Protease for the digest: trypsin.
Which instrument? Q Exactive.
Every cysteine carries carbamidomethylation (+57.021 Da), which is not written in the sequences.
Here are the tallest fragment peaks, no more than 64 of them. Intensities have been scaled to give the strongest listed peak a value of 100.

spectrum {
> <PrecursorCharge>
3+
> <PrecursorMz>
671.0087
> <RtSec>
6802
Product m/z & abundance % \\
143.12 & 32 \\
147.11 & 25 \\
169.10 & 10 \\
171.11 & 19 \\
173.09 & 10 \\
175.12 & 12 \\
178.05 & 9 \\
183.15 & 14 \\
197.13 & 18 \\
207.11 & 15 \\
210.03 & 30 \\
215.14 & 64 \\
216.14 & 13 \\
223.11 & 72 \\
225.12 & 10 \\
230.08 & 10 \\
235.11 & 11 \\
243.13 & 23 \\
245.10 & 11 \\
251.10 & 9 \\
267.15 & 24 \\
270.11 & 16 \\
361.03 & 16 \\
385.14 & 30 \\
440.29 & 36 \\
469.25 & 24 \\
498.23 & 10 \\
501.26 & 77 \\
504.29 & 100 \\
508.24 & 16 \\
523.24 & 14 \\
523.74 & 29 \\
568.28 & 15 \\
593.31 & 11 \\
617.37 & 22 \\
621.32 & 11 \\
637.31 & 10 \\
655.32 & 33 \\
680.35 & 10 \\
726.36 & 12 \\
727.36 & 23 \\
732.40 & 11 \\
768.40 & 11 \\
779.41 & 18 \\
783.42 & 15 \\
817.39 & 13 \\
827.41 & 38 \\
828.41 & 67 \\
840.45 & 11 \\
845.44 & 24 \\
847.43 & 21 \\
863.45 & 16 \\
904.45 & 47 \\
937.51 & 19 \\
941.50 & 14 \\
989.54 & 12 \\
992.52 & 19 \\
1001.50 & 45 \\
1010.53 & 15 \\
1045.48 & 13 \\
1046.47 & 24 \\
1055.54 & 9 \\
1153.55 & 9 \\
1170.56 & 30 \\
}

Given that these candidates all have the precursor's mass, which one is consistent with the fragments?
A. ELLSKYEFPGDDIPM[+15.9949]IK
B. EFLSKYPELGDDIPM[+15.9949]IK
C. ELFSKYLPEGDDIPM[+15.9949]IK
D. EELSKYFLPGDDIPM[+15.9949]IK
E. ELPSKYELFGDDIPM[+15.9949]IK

ELLSKYEFPGDDIPM[+15.9949]IK (A).

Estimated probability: 99%
Assigned peaks: y4 504.29; y9^2 501.26; y14^2 828.41; a2 215.14; y8 904.45; y9 1001.50; y4-CH4SO 440.29; int PGDD 385.14; y1 147.11; b7-H2O 845.44; y9-CH4SO^2 469.25; b2 243.13; y5 617.37; y7 847.43; b8-H2O 992.52; y9-CH4SO 937.51; b7 863.45; int PGD 270.11; int SKYE 508.24; b8 1010.53; int KYEF 568.28; y16^2 941.50; int SK 216.14; int PM[+15.9949] 245.10; y6 732.40; y8-CH4SO 840.45; b2-H2O 225.12